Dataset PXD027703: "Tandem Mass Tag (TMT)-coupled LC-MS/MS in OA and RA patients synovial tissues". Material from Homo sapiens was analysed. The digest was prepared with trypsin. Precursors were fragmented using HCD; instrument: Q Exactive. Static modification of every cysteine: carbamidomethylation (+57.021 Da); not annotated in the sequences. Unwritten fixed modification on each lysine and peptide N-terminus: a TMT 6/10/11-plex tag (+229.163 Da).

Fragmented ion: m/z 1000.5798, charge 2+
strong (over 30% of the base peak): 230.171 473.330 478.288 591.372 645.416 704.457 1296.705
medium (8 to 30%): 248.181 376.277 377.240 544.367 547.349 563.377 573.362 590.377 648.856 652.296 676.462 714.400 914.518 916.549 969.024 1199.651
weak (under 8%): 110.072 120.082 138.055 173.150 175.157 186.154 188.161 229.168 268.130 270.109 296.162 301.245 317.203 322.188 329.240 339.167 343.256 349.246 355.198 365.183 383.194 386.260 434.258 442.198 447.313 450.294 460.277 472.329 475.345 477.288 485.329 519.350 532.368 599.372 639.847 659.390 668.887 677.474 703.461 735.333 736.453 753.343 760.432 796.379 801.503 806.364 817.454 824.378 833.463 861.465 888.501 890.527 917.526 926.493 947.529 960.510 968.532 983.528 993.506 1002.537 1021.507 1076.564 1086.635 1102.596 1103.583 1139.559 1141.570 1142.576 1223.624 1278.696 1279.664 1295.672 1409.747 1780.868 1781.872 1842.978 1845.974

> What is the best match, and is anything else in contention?
FTLLPPTSPGDTAPK
Reliability: 99%

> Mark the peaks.
376.277 → y(1)
473.330 → y(2)
544.367 → y(3)
645.416 → y(4)
914.518 → y(7)
1102.596 → y(9)
1199.651 → y(10)
1296.705 → y(11)
648.856 → y(11)(2+)
377.240 → b(1)
478.288 → b(2)
591.372 → b(3)
704.457 → b(4)
801.503 → b(5)
1086.635 → b(8)
1278.696 → y(11)-H2O
639.847 → y(11)-H2O(2+)
460.277 → b(2)-H2O
573.362 → b(3)-H2O
349.246 → a(1)
450.294 → a(2)
563.377 → a(3)
676.462 → a(4)
270.109 → int(PGD)
296.162 → int(PPT)
383.194 → int(PPTS)
442.198 → int(PGDTA)
120.082 → imm F
230.171 → cleaved tag
Probable second peptide in the scan: VGVNDFCPM(+15.99)GFGVK (2+), giving b(2) 386.260, y(2) 475.345, b(3) 485.329, y(3) 532.368, b(4) 599.372, b(5) 714.400, y(5) 736.453, b(6) 861.465, b(7) 1021.507